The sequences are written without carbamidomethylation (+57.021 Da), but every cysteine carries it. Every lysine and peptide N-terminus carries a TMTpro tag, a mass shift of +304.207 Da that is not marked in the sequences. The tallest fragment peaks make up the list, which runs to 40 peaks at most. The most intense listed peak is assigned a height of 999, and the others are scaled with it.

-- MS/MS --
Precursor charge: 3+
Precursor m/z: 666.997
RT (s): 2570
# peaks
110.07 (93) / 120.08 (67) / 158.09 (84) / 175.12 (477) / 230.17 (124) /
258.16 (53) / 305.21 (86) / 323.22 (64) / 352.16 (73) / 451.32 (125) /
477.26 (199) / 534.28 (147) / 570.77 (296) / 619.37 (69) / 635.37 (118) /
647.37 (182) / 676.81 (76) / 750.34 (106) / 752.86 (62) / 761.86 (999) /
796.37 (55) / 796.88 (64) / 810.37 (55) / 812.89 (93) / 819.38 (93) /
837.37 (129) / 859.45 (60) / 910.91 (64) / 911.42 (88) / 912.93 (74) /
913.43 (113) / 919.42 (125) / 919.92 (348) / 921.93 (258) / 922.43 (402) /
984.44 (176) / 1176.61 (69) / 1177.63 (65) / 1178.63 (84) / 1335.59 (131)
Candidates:
#1 GDGIPDRFSGSSSGAER (confident)
PTMs: only the fixed ones; Calculated mass: 1997.9727 Da; Observed mass: 1997.969 Da; Stretches of unproven order: P5-D6, G10-G14, A15-E16
Peaks accounted for:
- imm(F), 120.08
- y1-17, 158.09
- y1, 175.12
- intact tag, 305.21
- b2, 477.26
- b3, 534.28
- y11^2, 570.77
- a4, 619.37
- b4, 647.37
- y13^2, 676.81
- y8, 750.34
- y15-18^2, 752.86
- y15^2, 761.86
- y16-18^2, 810.37
- b14^2, 812.89
- y16^2, 819.38
- y9, 837.37
- b6, 859.45
- y10, 984.44
- y13-17, 1335.59

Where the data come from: The biological material was derived from Homo sapiens. Protease: trypsin. Instrument: Orbitrap Exploris 480 (fragmentation by HCD).